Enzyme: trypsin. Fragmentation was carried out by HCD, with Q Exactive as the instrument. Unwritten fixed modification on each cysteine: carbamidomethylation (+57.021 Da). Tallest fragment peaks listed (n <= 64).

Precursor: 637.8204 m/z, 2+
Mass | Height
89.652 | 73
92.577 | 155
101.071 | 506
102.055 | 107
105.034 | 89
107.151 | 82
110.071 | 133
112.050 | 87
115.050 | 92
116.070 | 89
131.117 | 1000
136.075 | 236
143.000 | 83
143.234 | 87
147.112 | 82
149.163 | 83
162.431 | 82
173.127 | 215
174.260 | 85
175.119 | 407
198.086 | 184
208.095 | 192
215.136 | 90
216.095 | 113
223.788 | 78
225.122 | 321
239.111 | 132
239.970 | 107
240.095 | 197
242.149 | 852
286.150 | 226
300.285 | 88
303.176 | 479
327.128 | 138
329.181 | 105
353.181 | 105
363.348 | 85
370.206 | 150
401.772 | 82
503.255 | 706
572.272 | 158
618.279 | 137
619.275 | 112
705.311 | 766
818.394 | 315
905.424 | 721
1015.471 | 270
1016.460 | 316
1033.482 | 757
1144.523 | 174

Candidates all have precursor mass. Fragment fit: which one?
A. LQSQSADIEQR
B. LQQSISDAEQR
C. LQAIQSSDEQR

LQQSISDAEQR (B).

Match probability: 0.99
Matched peaks:
101.07,imm Q
102.06,imm E
175.12,y1
198.09,int(QS-H2O)
216.10,int(QS)
225.12,b2-NH3
242.15,b2
286.15,y2-NH3
303.18,y2
329.18,int(QSI)
353.18,b3-NH3
370.21,b3
503.26,y4
572.27,y10-H2O^2
618.28,y5
705.31,y6
818.39,y7
905.42,y8
1015.47,y9-H2O
1016.46,y9-NH3
1033.48,y9
1144.52,y10-NH3